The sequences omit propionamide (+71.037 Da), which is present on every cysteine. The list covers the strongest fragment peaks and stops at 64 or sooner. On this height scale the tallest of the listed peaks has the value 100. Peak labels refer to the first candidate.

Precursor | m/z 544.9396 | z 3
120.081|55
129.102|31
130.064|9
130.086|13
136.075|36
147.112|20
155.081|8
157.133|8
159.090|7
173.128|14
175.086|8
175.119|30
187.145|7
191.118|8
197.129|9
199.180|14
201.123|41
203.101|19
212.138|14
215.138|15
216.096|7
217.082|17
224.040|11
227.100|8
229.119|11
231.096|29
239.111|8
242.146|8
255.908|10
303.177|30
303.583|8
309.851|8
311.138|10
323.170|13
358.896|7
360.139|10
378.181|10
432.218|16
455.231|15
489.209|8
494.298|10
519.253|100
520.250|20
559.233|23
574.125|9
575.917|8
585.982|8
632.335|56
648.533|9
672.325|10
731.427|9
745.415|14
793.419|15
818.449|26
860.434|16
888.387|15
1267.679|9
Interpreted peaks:
ion	m/z
y4+	519.253
y5+	632.335
y2+	303.177
y1+	175.119
b2+	231.096
b5+	559.233
a2+	203.101
y7+	860.434
y3+	432.218
b8+	888.387
y6+	745.415
b3+	360.139
b6+	672.325
Match: TEEAQLTDLLSEQR
Assignment confidence: 0.99
Elemental formula: C67H113N19O28 | Error: -2.0 ppm | Intensity explained: 38% | Cleavages seen: 11 of 13 | From protein: Rab GTPase-binding effector protein 2 (RABEP2, A4FUG8) | Order not fixed by the main ion series: T1-E2, A4-Q5

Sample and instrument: Sample species: Bos taurus. Sample details: strain: German Holstein; material: kidney cortex and medulla; medium: total mixed ration, 15% crude protein. The digesting enzyme was trypsin. The mass spectrometer used for acquisition was Q Exactive HF.